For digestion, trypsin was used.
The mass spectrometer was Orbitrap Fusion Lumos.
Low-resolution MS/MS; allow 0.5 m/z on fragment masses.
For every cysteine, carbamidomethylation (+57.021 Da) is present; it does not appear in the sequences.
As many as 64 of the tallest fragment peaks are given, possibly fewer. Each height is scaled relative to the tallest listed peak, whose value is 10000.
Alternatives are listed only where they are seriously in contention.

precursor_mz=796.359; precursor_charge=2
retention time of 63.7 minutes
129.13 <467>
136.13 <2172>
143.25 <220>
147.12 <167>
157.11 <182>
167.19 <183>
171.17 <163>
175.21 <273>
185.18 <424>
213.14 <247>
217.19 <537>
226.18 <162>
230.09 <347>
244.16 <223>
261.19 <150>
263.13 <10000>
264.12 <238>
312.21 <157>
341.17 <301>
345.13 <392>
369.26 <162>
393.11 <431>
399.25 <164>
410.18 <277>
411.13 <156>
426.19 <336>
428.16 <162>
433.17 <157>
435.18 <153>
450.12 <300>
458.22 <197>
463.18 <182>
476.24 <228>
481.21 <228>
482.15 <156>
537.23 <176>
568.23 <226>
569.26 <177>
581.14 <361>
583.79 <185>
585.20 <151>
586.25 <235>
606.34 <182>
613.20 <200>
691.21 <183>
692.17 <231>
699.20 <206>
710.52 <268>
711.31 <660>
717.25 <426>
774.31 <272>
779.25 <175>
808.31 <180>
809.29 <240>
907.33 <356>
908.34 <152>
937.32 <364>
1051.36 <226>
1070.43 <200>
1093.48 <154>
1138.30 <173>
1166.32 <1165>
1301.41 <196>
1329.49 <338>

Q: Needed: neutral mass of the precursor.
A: Computed: 1590.703 Da. Method: (m/z − 1.00728) × 2.

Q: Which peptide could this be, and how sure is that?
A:
1. KISEQMGYNDYPF (99%)

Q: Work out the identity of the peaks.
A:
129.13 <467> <?>
136.13 <2172> <immonium Y>
143.25 <220> <?>
147.12 <167> <?>
157.11 <182> <?>
167.19 <183> <?>
171.17 <163> <?>
175.21 <273> <?>
185.18 <424> <?>
213.14 <247> <?>
217.19 <537> <?>
226.18 <162> <?>
230.09 <347> <?>
244.16 <223> <?>
261.19 <150> <?>
263.13 <10000> <y2+>
264.12 <238> <?>
312.21 <157> <?>
341.17 <301> <?>
345.13 <392> <?>
369.26 <162> <?>
393.11 <431> <?>
399.25 <164> <?>
410.18 <277> <?>
411.13 <156> <?>
426.19 <336> <y3+>
428.16 <162> <?>
433.17 <157> <?>
435.18 <153> <?>
450.12 <300> <?>
458.22 <197> <?>
463.18 <182> <?>
476.24 <228> <?>
481.21 <228> <?>
482.15 <156> <?>
537.23 <176> <?>
568.23 <226> <b5-H2O+>
569.26 <177> <?>
581.14 <361> <?>
583.79 <185> <?>
585.20 <151> <?>
586.25 <235> <b5+>
606.34 <182> <?>
613.20 <200> <?>
691.21 <183> <?>
692.17 <231> <?>
699.20 <206> <b6-H2O+>
710.52 <268> <?>
711.31 <660> <?>
717.25 <426> <b6+>
774.31 <272> <b7+>
779.25 <175> <?>
808.31 <180> <?>
809.29 <240> <?>
907.33 <356> <?>
908.34 <152> <?>
937.32 <364> <b8+>
1051.36 <226> <b9+>
1070.43 <200> <?>
1093.48 <154> <?>
1138.30 <173> <?>
1166.32 <1165> <b10+>
1301.41 <196> <?>
1329.49 <338> <b11+>

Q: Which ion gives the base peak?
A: m/z 263.13 is identified as y2+, representing the last 2 residues (PF), charge 1+.

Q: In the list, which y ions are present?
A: y2 and y3.

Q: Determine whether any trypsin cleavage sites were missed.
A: 1 found, after K1.

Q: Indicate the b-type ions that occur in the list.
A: b5, b6, b7, b8, b9, b10 and b11.